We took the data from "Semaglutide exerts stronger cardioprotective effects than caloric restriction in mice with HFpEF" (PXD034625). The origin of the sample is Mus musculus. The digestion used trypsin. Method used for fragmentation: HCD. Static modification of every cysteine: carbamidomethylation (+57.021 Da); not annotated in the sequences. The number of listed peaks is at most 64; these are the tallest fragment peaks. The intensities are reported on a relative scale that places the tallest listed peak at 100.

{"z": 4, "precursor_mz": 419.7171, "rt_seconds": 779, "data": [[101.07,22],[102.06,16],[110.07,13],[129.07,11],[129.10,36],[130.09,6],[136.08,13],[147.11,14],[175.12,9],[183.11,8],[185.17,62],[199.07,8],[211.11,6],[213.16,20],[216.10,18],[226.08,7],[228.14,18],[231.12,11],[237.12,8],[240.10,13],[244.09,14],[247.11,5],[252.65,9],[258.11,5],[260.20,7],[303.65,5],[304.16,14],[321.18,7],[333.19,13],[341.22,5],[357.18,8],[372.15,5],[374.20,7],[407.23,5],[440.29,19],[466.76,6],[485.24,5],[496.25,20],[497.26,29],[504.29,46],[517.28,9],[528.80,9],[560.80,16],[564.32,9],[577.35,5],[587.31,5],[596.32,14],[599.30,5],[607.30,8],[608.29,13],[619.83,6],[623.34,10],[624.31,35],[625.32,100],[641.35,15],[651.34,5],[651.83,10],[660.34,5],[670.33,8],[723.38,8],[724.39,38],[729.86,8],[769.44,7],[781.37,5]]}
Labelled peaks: y1 at 147.11 | y2 at 260.20 | y3 at 407.23 | y4 at 504.29 | y4(2+) at 252.65 | y5 at 641.35 | y5(2+) at 321.18 | y6 at 769.44 | y7(2+) at 466.76 | y8(2+) at 517.28 | y9(2+) at 560.80 | y9(3+) at 374.20 | y10(2+) at 596.32 | y11(2+) at 660.34 | b2 at 228.14 | b3 at 357.18 | b4 at 485.24 | y1-18 at 129.10 | y1-17 at 130.09 | y4-64 at 440.29 | y5-64 at 577.35 | y9-64(2+) at 528.80 | y10-64(2+) at 564.32 | y10-18(2+) at 587.31 | y11-18(2+) at 651.34 | y11-17(2+) at 651.83 | b2-17 at 211.11 | internal NEQ at 372.15 | imm. Q at 101.07 | imm. E at 102.06 | imm. H at 110.07 | imm. Y at 136.08
Proposed peptides: {"INEQASTYKHPM[+15.9949]IK": "very high"}
Calculated monoisotopic mass: 1674.8399 Da; Precursor error: -0.4 ppm; Share of listed intensity explained: 42%; Bonds covered: 12 of 13; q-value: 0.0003; Order not fixed by the main ion series: I1-N2